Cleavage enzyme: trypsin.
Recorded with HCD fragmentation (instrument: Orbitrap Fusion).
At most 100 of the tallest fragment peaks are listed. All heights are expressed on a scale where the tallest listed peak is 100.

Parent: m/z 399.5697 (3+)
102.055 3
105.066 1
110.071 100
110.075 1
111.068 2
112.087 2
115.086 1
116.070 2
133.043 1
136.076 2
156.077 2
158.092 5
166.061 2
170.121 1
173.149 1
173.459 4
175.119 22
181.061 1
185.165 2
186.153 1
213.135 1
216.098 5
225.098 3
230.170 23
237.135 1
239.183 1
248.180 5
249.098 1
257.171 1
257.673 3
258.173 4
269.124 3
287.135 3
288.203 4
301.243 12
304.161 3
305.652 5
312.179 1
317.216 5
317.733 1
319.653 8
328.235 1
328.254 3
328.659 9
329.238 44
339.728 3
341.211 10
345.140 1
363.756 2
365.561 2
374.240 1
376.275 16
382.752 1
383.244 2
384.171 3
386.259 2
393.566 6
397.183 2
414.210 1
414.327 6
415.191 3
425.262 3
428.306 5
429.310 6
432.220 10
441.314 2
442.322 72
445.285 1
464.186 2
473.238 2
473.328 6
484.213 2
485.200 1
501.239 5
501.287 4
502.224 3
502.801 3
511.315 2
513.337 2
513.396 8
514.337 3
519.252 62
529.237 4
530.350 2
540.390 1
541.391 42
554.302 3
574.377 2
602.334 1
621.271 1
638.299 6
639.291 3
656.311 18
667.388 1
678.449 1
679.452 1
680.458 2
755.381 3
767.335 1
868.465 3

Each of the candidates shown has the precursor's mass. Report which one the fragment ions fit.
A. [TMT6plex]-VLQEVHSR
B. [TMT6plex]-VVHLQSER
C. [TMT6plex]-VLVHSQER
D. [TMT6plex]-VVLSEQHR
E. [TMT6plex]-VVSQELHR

Select C ([TMT6plex]-VLVHSQER). Series b and y, matched ions: 5 for A, 8 for B, 14 for C, 8 for D and 8 for E.

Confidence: very high, 99%
Matched peaks: [(110.071, "imm(H)"), (442.322, "b2"), (519.252, "y4"), (329.238, "b1"), (541.391, "b3"), (230.170, "intact tag"), (175.119, "y1"), (656.311, "y5"), (301.243, "a1"), (432.220, "y3"), (328.659, "y5²⁺"), (513.396, "a3"), (319.653, "y5-H2O²⁺"), (414.327, "a2"), (393.566, "precursor-H2O³⁺"), (638.299, "y5-H2O"), (216.098, "internal SQ"), (501.239, "y4-H2O"), (158.092, "y1-NH3"), (304.161, "y2"), (102.055, "imm(E)"), (502.224, "y4-NH3"), (755.381, "y6"), (287.135, "y2-NH3"), (639.291, "y5-NH3"), (339.728, "b4²⁺"), (868.465, "y7"), (225.098, "internal HS"), (415.191, "y3-NH3"), (112.087, "imm(R-NH3)"), (383.244, "b5²⁺"), (414.210, "y3-H2O"), (237.135, "internal VH"), (374.240, "b5-H2O²⁺"), (345.140, "internal SQE"), (678.449, "b4")]